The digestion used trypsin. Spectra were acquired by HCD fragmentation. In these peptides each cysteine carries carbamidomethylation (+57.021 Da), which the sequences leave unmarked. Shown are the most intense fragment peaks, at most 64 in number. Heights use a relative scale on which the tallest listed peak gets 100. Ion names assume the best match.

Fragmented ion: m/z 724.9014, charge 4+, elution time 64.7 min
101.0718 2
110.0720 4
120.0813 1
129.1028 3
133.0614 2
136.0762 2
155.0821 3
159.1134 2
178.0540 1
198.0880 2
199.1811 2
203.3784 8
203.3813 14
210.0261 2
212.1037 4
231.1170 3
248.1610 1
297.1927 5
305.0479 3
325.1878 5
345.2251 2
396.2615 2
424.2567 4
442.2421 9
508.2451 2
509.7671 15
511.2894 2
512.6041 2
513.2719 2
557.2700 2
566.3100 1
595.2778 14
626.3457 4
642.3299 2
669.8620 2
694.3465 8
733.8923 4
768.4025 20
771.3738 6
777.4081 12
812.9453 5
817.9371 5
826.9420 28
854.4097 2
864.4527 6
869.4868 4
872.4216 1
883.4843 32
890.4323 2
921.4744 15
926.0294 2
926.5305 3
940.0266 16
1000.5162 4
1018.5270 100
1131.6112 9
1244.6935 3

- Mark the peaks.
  [(101.0718, "Imm-Q"), (129.1028, "y1-H2O"), (155.0821, "internal PG"), (212.1037, "internal NP"), (248.1610, "y2"), (325.1878, "internal LNP"), (424.2567, "internal PGGLV"), (442.2421, "b4"), (508.2451, "y4"), (509.7671, "y10++"), (511.2894, "internal PGGLVS"), (557.2700, "b5"), (566.3100, "y11++"), (595.2778, "y5"), (626.3457, "b11++"), (669.8620, "b12++"), (694.3465, "y6"), (733.8923, "b13++"), (768.4025, "b14-H2O++"), (777.4081, "b14++"), (817.9371, "b15-H2O++"), (826.9420, "b15++"), (864.4527, "y8"), (883.4843, "b16++"), (921.4744, "y9"), (940.0266, "b17++"), (1000.5162, "y10-H2O"), (1018.5270, "y10"), (1131.6112, "y11"), (1244.6935, "y12")]

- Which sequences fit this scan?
  IGRN[Deamidated]DRLNPTLSQSVILPGGLVSMETK
Posterior probability: 95%

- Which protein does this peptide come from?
  Transcription factor 20 (TCF20, Q9UGU0), residues 894 to 920.

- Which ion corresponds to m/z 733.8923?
  m/z 733.8923 corresponds to b13++, i.e. the first 13 residues (IGRNDRLNPTLSQ), charge 2+.